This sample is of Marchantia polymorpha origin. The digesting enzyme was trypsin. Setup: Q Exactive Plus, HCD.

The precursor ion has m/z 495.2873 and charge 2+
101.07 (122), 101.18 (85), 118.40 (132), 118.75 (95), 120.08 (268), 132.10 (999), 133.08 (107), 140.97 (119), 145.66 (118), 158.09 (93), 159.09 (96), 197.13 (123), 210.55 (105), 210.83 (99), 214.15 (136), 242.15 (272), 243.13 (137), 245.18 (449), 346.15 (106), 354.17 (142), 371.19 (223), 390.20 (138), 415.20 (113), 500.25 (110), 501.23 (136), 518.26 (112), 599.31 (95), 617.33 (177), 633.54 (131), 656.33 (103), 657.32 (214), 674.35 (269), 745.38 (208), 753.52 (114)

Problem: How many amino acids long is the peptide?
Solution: The peptide has 9 residues.

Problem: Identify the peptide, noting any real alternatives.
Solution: QLEFVGALL
Certainty: 99%

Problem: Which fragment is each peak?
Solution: [(101.07, "a1"), (120.08, "imm(F)"), (132.10, "y1"), (214.15, "a2"), (242.15, "b2"), (243.13, "int(LE)"), (245.18, "y2"), (354.17, "b3-NH3"), (371.19, "b3"), (390.20, "int(LEF)"), (500.25, "b4-H2O"), (501.23, "b4-NH3"), (518.26, "b4"), (599.31, "b5-H2O"), (617.33, "b5"), (656.33, "b6-H2O"), (657.32, "b6-NH3"), (674.35, "b6"), (745.38, "b7")]

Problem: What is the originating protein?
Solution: Pyroglutamyl-peptidase I (MARPO_0015s0188, A0A2R6XH38), residues 220 to 228.